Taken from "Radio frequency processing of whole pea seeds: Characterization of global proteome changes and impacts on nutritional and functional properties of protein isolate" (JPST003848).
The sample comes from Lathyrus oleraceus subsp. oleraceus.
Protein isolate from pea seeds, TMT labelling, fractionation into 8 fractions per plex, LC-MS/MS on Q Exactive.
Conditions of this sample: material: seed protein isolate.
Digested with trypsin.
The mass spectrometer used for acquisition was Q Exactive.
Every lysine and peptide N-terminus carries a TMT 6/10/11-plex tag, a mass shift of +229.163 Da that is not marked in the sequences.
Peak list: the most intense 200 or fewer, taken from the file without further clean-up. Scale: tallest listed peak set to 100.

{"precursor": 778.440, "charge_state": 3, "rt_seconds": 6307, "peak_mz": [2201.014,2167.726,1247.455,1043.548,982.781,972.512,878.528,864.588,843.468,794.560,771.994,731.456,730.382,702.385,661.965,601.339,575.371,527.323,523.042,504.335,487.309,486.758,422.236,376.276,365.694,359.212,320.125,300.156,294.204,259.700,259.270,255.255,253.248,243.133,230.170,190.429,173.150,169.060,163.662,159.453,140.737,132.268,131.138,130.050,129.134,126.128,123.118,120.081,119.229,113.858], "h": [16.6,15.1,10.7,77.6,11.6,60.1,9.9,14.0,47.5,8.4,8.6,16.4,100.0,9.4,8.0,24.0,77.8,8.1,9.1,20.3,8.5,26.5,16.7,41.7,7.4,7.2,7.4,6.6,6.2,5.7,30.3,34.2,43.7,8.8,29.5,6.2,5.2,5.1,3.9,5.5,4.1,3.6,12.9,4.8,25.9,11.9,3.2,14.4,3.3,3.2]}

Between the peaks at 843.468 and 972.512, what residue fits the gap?
The gap comes to 129.044. The residue that fits is glutamate (E), residue mass 129.043.

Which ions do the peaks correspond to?
y1 = 376.276 | y2 = 504.335 | y3 = 575.371 | y5 = 731.456 | y6 = 878.528 | b1 = 359.212 | b3 = 601.339 | b4 = 730.382 | b5 = 843.468 | b6 = 972.512 | b7 = 1043.548 | y2-NH3 = 487.309 | a4 = 702.385 | internal-LE = 243.133 | internal-LAD = 300.156 | internal-DFG = 320.125 | imm F = 120.081 | whole tag = 230.170 | tag reporter = 126.128 | tag reporter = 129.134 | tag reporter = 131.138

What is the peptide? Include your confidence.
ELEELEALLADFGVAQK
Probability: 0.99

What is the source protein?
Uncharacterized protein (KIW84_050953, A0A9D4WMR5, Pisum sativum), residues 164 to 180.

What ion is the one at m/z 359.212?
The ion b1 accounts for m/z 359.212: the first residue (E), charge 1+.